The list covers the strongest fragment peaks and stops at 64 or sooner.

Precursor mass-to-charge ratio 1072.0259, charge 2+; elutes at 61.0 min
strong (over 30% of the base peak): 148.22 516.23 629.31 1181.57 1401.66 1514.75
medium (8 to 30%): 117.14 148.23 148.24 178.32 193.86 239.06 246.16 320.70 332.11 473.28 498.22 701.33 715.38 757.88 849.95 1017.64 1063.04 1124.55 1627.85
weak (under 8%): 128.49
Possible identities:
#1 N(deam)DTLALIGYGSQGHGQGLNAR (95%)
Mods: deamidation on N1 | Backbone bonds with an ion: 10 of 20 | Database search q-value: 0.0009
Peaks accounted for: 1401.66: y14, 1181.57: y12, 1514.75: y15, 516.23: b5, 629.31: b6, 757.88: y15^2, 1124.55: y11, 701.33: y14^2, 473.28: y4, 332.11: b3, 1627.85: y16, 715.38: y7, 246.16: y2, 498.22: b5-H2O, 849.95: y17^2, 1063.04: prec-H2O^2

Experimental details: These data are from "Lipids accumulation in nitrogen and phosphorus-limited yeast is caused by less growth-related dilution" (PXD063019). The study covers Yarrowia lipolytica and Rhodotorula toruloides. Recorded for this sample: strain: IFO0880; material: cells; method: label-free data-dependent acquisition, Orbitrap Fusion Lumos. For digestion, trypsin was used. Frag. method: HCD.